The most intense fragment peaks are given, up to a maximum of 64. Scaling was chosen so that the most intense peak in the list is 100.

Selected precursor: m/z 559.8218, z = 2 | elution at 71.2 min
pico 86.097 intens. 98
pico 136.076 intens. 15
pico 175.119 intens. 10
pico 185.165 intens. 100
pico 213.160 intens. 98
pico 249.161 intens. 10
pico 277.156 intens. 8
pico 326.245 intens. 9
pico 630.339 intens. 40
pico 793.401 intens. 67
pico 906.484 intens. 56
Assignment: VLLYAPTWR
How sure: 75%
Not ruled out: IVLYAPTWR, 10%
Measured neutral mass: 1117.629 Da
Identified fragments (first sequence):
pico 86.097 intens. 98 = L/I immonium
pico 136.076 intens. 15 = Y immonium
pico 175.119 intens. 10 = y1
pico 185.165 intens. 100 = a2
pico 213.160 intens. 98 = b2
pico 249.161 intens. 10 = int(LY-28)
pico 277.156 intens. 8 = int(LY)
pico 326.245 intens. 9 = b3
pico 630.339 intens. 40 = y5
pico 793.401 intens. 67 = y6
pico 906.484 intens. 56 = y7

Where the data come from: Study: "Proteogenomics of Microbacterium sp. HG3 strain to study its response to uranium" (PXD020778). Species: Microbacterium sp. Proteins were separated by SDS-PAGE, gel bands were excised and digested with trypsin, and peptides were analysed by nanoLC-MS/MS with a 180-min gradient on a Q Exactive HF. Experimental condition: strain: HG3. The protease used was trypsin. Which instrument? Q Exactive HF.